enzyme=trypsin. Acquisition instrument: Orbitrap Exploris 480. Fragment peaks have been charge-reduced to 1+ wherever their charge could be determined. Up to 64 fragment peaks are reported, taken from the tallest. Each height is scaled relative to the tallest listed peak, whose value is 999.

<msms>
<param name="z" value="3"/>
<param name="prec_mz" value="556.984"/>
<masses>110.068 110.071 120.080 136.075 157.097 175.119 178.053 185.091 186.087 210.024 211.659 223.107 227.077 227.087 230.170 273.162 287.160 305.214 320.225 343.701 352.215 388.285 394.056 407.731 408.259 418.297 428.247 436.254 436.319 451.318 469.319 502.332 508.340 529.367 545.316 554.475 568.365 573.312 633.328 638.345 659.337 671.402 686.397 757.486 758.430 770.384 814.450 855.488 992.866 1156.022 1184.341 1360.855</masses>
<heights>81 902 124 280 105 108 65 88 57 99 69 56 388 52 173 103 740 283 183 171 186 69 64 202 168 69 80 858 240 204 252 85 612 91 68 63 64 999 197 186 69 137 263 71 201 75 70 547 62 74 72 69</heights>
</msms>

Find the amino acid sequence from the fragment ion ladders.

The neutral mass calculated from the precursor m/z 556.984 and charge 3+ is 1667.930 Da.

Beginning at water plus a proton (19.018), read the y ions from the C-terminus:
y1 451.318: +432.300 = K(+304.21)
y2 508.340: +57.022 = G
y3 671.402: +163.062 = Y
y4 758.430: +87.028 = S
y5 855.488: +97.058 = P
Step from the last y ion to MH+: 813.45 = residues left unassigned

In the b series, reading runs from the N-terminus and begins at a proton (1.007):
b1 436.254: +435.247 = M with the terminal +304.21
b2 573.312: +137.058 = H
b3 686.397: +113.085 = L/I
b4 814.450: +128.053 = Q

The match is the peptide [+304.2071]-MHLQPSYGK[+304.2071]. Its calculated mass is 1667.931 Da. These steps cannot tell L from I.

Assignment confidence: very high
Fragment matches: [(110.071, "Imm-H"), (136.075, "Imm-Y"), (157.097, "PS-CO internal"), (185.091, "PS internal"), (287.160, "b2++"), (305.214, "cleaved tag"), (343.701, "b3++"), (407.731, "b4++"), (408.259, "a1"), (428.247, "y5++"), (436.254, "b1"), (451.318, "y1"), (508.340, "y2"), (545.316, "a2"), (573.312, "b2"), (671.402, "y3"), (686.397, "b3"), (758.430, "y4"), (814.450, "b4"), (855.488, "y5")]